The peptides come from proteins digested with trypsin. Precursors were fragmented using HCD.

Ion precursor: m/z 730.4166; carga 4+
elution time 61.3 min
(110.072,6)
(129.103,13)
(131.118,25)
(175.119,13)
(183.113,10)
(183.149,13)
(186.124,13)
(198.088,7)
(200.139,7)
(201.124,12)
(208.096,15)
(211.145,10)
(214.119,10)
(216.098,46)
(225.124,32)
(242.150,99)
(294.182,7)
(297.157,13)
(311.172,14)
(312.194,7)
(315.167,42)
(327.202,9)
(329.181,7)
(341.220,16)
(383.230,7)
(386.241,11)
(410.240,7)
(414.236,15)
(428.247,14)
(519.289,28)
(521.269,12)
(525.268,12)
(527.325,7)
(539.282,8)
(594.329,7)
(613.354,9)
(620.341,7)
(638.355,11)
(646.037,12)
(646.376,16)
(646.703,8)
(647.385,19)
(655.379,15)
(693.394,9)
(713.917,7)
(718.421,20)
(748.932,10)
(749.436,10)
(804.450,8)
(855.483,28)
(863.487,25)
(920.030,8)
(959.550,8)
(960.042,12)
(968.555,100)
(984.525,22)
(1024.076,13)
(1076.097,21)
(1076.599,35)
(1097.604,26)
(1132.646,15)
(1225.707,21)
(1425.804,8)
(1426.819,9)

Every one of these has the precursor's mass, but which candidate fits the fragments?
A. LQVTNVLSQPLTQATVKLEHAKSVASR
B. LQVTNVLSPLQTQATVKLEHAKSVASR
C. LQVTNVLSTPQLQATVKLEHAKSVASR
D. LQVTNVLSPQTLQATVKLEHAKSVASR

Answer: A

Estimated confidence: 0.99
Fragment assignments: 968.555 = y18++; 242.150 = b2+; 216.098 = internal TN; 315.167 = internal VTN; 1076.599 = y20++ isotope; 225.124 = b2-NH3+; 519.289 = y5+; 1097.604 = y10+; 863.487 = y16++; 984.525 = y9+; 1076.097 = y20++; 1225.707 = y11+; 718.421 = y7+; 647.385 = y6+; 646.376 = y18+++ isotope; 341.220 = b3+; 414.236 = internal VTNV; 655.379 = b6+; 1132.646 = y21++; 311.172 = internal QVT-H2O; 428.247 = y8++; 183.149 = internal PL-CO; 1024.076 = b19-NH3++; 186.124 = internal NV-CO; 175.119 = y1+; 297.157 = internal VTN-H2O; 960.042 = y18-NH3++; 646.037 = y18+++; 201.124 = internal VT; 638.355 = b6-NH3+; 386.241 = internal AKSV; 183.113 = internal VT-H2O; 214.119 = internal NV; 211.145 = internal PL; 749.436 = y14++ isotope; 748.932 = y14++; 327.202 = internal NVL; 613.354 = y11++; 1426.819 = y13+ isotope; 1425.804 = y13+; 804.450 = y15-NH3++; 539.282 = b5-NH3+; 920.030 = y17++; 959.550 = b18-NH3++; 312.194 = internal PLT; 294.182 = internal PLT-H2O; 198.088 = internal TN-H2O; 329.181 = internal QVT; 200.139 = internal AK; 110.072 = immonium H